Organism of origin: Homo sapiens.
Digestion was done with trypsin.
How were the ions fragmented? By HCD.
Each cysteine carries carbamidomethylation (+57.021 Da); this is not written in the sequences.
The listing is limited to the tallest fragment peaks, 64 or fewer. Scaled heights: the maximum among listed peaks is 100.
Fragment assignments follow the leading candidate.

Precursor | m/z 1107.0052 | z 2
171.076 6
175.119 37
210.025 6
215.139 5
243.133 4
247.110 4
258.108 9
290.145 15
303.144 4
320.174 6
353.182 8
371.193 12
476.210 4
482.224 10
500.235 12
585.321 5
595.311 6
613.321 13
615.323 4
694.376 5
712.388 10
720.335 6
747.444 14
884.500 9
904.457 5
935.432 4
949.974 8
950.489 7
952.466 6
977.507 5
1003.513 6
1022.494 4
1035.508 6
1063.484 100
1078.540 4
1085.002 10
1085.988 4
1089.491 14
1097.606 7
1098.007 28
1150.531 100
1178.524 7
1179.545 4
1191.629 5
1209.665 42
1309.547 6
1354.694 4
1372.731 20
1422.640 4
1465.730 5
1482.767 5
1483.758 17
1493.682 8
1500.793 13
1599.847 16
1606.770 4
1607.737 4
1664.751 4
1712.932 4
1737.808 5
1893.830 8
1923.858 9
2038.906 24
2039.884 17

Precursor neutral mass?
2211.996 Da; that is (m/z − 1.00728) times 2.

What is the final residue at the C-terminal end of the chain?
R (arginine).

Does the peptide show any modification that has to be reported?
Yes. Present: deamidation on N20.

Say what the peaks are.
mz,ion
175.119,y1
290.145,y2
476.210,y4
935.432,y8
1063.484,y10
1178.524,y11
1309.547,y12
1422.640,y13
1607.737,y15
1664.751,y16
1893.830,y19
320.174,b2
720.335,b7
904.457,b9
1035.508,b10
1150.531,b11
1493.682,b15
1606.770,b16
1737.808,b17
1923.858,b19
2038.906,b20
303.144,b2-NH3
1098.007,p-H2O²⁺

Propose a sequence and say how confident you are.
YRGTAGNALMDGASQLMGEN(deam)R
Assignment confidence: high

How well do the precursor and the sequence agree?
theoretical_mz=1107.0073; error=-1.9 ppm.

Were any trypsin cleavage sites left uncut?
1, located after R2.